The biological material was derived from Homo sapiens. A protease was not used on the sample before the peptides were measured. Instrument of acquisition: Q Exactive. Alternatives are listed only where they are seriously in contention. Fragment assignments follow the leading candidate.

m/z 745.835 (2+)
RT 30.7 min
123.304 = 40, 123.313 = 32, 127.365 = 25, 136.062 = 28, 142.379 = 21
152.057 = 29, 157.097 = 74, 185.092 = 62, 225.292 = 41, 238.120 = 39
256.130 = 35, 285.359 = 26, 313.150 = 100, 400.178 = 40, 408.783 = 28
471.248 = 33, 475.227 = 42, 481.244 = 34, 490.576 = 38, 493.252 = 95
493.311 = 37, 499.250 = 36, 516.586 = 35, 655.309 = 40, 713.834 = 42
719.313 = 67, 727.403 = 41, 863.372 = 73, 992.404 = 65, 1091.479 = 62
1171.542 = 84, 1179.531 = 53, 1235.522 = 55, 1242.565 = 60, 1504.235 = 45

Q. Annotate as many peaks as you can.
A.
475.227,y4
719.313,y6
863.372,y8
992.404,y9
1091.479,y10
1235.522,y12
185.092,b2
256.130,b3
313.150,b4
400.178,b5
499.250,b6
655.309,b14++
1171.542,y12-CH4SO
1242.565,y13-CH4SO
238.120,b3-H2O
481.244,b6-H2O
157.097,a2
713.834,prec-CH4SO++

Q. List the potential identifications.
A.
- SPAGSVEGSPM(+15.99)HGVY	very high